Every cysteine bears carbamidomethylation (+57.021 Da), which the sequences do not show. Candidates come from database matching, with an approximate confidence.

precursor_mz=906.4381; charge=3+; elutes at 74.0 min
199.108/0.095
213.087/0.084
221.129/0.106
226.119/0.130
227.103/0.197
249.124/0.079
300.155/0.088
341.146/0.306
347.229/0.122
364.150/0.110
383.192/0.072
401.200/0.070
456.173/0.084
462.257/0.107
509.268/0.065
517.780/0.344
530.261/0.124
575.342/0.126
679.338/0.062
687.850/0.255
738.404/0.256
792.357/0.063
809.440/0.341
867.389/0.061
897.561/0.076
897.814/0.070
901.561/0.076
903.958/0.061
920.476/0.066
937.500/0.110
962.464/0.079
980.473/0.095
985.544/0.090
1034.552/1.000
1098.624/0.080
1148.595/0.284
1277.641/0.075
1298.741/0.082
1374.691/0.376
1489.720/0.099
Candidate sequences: {"GIETFFDGITFDPENPQAYLDSLK": 0.99}
Calculated mass: 2716.2908 Da
Mass error: +0.6 ppm
Intensity explained: 91%
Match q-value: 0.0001
Protein match: Nitrate/nitrite binding protein NrtA (nrtA, P73452)
Observed mass: 2716.292 Da
Fragment annotation: 347.229 is y3+ +SLK, 462.257 is y4+ +D, 575.342 is y5+ +L, 738.404 is y6+ +Y, 809.440 is y7+ +A, 937.500 is y8+ +Q, 1034.552 is y9+ +P, 517.780 is y9++, 1148.595 is y10+ +N, 1277.641 is y11+ +E, 1374.691 is y12+ +P, 687.850 is y12++, 1489.720 is y13+ +D, 300.155 is b3+ +GIE, 401.200 is b4+ +T, 867.389 is b8+, 980.473 is b9+ +I, 920.476 is y8-NH3+, 509.268 is y9-NH3++, 679.338 is y12-NH3++, 383.192 is b4-H2O+, 530.261 is b5-H2O+, 792.357 is b7-H2O+, 962.464 is b9-H2O+, 199.108 is internal PE-CO, 213.087 is internal DP, 221.129 is internal TF-CO, 226.119 is internal PQ, 227.103 is internal PE, 249.124 is internal TF, 341.146 is internal PEN, 364.150 is internal TFD, 456.173 is internal DPEN

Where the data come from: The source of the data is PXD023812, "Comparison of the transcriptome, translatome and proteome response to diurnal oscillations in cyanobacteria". Source species: Synechocystis sp. PCC 6803 substr. GT-I. Recorded for this sample: strain: PCC 6803 substrain GT-I; material: cells; medium: BG-11; setting: turbidostat photobioreactor, artificial day-night light regime, 7% CO2. The protein sample was treated with trypsin for digestion. Tandem mass spectra were obtained on Q Exactive HF by means of HCD fragmentation.